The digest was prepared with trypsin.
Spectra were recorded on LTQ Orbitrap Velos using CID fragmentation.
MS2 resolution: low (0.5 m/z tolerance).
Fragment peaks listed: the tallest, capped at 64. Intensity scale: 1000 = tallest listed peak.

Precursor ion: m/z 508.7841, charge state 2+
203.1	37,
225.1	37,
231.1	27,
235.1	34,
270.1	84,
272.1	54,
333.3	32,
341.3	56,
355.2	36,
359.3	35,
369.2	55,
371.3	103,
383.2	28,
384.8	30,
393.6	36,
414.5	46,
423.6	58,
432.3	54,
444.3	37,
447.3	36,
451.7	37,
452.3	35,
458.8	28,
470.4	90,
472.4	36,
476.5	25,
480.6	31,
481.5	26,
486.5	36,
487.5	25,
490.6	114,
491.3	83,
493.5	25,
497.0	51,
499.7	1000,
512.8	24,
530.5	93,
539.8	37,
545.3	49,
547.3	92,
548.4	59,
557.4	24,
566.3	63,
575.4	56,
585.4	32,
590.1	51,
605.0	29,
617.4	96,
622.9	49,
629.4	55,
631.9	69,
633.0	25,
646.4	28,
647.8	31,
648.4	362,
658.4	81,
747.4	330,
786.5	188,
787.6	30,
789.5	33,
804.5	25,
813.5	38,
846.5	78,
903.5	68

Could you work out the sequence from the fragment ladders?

The precursor at m/z 508.7841, charge 2+, has a neutral mass of 1015.554 Da.

Reading from the C-terminal end, the y series starts at water plus a proton (19.018):
y? 432.3: +413.3 = residues not identified by this step
y? 547.3: +115.0 = D
y? 648.4: +101.1 = T
y? 747.4: +99.0 = V
y? 846.5: +99.1 = V
y? 903.5: +57.0 = G
Step from the last y ion to MH+: 113.1 = L/I

b series read N-terminus first; origin at a proton (1.007):
b? 270.1: +269.1 = a gap (could be L/I + R, in either order)
b? 369.2: +99.1 = V
b? 470.4: +101.2 = T
b? 585.4: +115.0 = D
b? 813.5: +228.1 = a gap (could be D + L/I, or E + V, or M + P, or N + N, in either order)
From the last b ion to the whole peptide (MH+ - H2O): 185.1 = a gap (could be A + N, or G + K/Q, in either order)

Result: LGVVTD(228.1 Da)(185.1 Da), incomplete where a mass is shown. L is written for L/I.

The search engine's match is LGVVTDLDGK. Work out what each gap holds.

228.1: LD, 228.111 by calculation
185.1: GK, 185.116 by calculation
Its calculated mass is 1015.555 Da, and the precursor gives 1015.554.

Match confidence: high
Assignments: 432.3 is y4; 547.3 is y5 +D; 648.4 is y6 +T; 747.4 is y7 +V; 846.5 is y8 +V; 903.5 is y9 +G; 270.1 is b3 +LGV; 369.2 is b4 +V; 470.4 is b5 +T; 585.4 is b6 +D; 813.5 is b8 +LD; 341.3 is a4; 557.4 is a6; 499.7 is prec-H2O 2+